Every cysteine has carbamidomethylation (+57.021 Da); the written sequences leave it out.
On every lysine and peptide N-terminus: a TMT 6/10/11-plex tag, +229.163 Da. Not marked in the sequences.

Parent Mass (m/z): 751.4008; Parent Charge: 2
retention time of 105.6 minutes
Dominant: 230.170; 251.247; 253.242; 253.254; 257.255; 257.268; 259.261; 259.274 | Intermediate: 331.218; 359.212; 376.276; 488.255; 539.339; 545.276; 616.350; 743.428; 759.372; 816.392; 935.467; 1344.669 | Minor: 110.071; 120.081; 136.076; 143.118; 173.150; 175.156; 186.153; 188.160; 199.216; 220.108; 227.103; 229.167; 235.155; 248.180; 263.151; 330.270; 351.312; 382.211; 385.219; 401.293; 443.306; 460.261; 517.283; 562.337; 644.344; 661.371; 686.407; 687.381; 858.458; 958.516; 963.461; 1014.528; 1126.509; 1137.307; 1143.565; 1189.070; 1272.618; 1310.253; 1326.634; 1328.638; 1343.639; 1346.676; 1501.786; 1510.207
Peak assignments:
* 376.276 = y1
* 539.339 = y2
* 686.407 = y3
* 743.428 = y4
* 858.458 = y5
* 359.212 = b1
* 488.255 = b2
* 545.276 = b3
* 644.344 = b4
* 759.372 = b5
* 816.392 = b6
* 963.461 = b7
* 331.218 = a1
* 460.261 = a2
* 517.283 = a3
* 616.350 = a4
* 935.467 = a7
* 1501.786 = prec
* 120.081 = imm F
* 136.076 = imm Y
* 230.170 = intact tag
Candidate sequences:
1. EEGVN(deam)GFYK (confidence 99%)
PTMs: deamidation on N5
Molecular formula: C63[13C]8H106N12[15N]2O21
Calculated mass: 1500.7866 Da
Precursor error: +0.3 ppm
Bonds covered: 8 of 8
Source protein: Solute carrier family 25 (Mitochondrial phosphate transporter), member 3 (MGAL_10B006256, A0A8B6FIW7)
Position in protein: 236-244
Organism: Mytilus galloprovincialis
Residues the ladder does not order: none

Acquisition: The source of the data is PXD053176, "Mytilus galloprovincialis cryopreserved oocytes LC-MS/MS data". Sampled organism(s): Mytilus galloprovincialis. Proteolysis: trypsin. The data come from LTQ Orbitrap Elite.